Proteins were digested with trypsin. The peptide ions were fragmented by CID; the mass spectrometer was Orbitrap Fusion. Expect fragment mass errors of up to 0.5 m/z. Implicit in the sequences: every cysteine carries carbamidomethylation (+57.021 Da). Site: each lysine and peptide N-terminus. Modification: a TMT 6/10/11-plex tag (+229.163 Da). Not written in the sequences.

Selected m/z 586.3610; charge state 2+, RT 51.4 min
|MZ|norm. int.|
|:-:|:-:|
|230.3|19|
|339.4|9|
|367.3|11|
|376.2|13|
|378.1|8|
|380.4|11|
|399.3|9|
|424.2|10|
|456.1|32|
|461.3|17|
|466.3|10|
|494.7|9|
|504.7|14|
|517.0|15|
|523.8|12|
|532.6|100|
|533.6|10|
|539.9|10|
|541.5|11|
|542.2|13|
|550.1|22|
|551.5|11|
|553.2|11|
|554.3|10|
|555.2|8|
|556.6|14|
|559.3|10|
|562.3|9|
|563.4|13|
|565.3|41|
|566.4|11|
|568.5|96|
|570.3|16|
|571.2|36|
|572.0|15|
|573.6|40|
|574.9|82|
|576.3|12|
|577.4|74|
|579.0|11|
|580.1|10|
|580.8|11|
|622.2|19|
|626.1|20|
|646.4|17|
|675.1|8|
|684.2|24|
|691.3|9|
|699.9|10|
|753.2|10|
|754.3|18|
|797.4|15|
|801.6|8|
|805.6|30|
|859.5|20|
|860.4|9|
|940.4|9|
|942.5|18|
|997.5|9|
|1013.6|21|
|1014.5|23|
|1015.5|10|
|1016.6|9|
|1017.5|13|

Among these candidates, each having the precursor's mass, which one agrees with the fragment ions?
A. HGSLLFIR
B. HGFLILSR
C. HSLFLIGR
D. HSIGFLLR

HGFLILSR, labeled B. The matched b and y ions number 4 for A, 9 for B, 4 for C and 3 for D.

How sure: 0.99
Interpreted peaks: 367.3 [b(1)], 424.2 [b(2)], 456.1 [b(6)++], 553.2 [b(3)-H2O], 571.2 [b(3)], 577.4 [precursor-H2O++], 684.2 [b(4)], 797.4 [b(5)], 805.6 [y(7)], 997.5 [b(7)]